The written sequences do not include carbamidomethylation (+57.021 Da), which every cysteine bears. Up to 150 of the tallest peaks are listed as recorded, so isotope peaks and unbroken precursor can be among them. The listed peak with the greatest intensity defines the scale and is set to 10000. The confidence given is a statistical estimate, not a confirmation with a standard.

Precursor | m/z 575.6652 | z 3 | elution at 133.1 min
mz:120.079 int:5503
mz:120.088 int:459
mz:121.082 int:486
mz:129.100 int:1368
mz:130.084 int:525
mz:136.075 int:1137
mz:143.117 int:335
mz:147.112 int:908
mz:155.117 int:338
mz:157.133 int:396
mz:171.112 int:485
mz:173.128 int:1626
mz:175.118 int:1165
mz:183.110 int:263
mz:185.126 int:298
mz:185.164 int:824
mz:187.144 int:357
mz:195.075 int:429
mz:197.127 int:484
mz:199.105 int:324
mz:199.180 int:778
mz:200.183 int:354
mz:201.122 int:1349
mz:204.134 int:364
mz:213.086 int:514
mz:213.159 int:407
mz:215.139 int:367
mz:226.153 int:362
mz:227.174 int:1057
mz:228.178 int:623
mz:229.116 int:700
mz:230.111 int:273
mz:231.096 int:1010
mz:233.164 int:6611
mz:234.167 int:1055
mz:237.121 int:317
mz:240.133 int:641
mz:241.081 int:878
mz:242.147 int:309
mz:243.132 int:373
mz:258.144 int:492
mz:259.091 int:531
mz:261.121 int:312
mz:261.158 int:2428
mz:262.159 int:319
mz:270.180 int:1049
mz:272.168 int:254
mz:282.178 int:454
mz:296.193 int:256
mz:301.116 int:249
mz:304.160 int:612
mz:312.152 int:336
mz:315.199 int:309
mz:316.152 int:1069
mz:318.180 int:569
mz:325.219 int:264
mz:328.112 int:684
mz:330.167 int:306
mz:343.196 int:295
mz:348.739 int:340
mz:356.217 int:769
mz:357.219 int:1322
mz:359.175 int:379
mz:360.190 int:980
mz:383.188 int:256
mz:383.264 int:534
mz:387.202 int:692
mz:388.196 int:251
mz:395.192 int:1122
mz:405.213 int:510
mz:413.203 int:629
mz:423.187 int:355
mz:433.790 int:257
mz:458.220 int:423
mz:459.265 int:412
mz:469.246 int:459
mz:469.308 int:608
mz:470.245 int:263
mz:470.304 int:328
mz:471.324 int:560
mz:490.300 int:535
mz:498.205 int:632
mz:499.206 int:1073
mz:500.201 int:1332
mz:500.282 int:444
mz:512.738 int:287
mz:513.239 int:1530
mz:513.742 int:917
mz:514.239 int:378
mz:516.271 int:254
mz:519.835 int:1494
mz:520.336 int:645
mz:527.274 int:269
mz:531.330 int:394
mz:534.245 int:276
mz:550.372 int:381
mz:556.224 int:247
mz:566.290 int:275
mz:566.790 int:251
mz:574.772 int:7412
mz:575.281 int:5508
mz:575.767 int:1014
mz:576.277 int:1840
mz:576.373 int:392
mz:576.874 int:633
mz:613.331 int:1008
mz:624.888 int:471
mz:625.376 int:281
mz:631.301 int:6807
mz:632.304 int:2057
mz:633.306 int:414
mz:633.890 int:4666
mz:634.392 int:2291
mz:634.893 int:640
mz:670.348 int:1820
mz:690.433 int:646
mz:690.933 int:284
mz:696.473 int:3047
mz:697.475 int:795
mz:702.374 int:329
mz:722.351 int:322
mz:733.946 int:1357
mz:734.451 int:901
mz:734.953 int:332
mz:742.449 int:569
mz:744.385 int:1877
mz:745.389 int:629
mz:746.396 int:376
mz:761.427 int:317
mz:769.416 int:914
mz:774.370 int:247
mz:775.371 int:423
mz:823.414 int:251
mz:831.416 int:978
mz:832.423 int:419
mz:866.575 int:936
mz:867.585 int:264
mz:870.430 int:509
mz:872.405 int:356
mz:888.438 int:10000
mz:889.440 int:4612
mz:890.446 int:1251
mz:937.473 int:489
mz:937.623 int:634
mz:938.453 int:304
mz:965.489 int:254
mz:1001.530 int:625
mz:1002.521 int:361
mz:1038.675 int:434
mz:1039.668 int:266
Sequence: EESIDLTAGIPKPVKK
Confidence: confident
Modified residues: none
Elemental formula: C77H133N19O25
Precursor mass error: +1.0 ppm
Share of listed intensity explained: 20%
Precursor neutral mass: 1723.974 Da
Stretches of unproven order: D5-L6, G9-I10, P11-K12, P13-K15
Assigned peaks:
633.890  y12++
696.473  y6
634.392  y12++ 13C
519.835  y10++
129.100  y1-H2O
733.946  y14++
231.096  a2
866.575  y8
147.112  y1
734.451  y14++ 13C
241.081  b2-H2O
697.475  y6 13C
328.112  b3-H2O
690.433  y13++
520.336  y10++ 13C
634.893  y12++ 13C2
937.623  y9
469.308  y9++
471.324  y4
259.091  b2
130.084  y1-NH3
624.888  y12-H2O++
1038.675  y10
348.739  y6++
734.953  y14++ 13C2
690.933  y13++ 13C
625.376  y12-NH3++
867.585  y8 13C
433.790  y8++
556.224  b5-H2O
Probably mixed in: FLGSLPTEER (2+, m/z 574.80): y1 175.118, b2 261.158, y2 304.160, b3 318.180, b4 405.213, y4 534.245, y5 631.301, y6 744.385, y7 831.416, y8 888.438

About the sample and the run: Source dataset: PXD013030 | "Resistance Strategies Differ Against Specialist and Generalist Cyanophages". Recorded for this sample: organism: Synechococcus; treatment: cyanophage infection. Digestion of the proteins employed trypsin. Setup: Q Exactive, HCD.